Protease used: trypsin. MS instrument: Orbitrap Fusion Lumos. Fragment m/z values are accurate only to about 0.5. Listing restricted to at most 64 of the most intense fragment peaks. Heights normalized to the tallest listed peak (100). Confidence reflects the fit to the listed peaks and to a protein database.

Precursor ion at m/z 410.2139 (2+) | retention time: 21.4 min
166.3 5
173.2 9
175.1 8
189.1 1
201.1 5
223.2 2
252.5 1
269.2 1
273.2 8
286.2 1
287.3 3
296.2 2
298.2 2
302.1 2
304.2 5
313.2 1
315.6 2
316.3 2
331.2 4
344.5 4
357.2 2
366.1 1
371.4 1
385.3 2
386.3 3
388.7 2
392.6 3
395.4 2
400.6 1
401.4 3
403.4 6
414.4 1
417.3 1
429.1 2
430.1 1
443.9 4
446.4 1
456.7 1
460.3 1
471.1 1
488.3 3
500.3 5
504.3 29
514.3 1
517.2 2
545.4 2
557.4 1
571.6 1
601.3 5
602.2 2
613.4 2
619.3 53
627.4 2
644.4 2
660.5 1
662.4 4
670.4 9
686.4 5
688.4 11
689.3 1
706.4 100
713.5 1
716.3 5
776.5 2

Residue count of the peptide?
Its length is 7 residues.

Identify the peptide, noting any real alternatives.
LSDTVER, probability 99%

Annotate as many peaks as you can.
173.2 → a2
175.1 → y1
201.1 → b2
298.2 → b3-H2O
304.2 → y2
403.4 → y3
488.3 → a5
504.3 → y4
601.3 → y5-H2O
619.3 → y5
688.4 → y6-H2O
689.3 → y6-H2O 13C
706.4 → y6

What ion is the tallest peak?
That peak, m/z 706.4, is y6: the last 6 residues (SDTVER), charge 1+.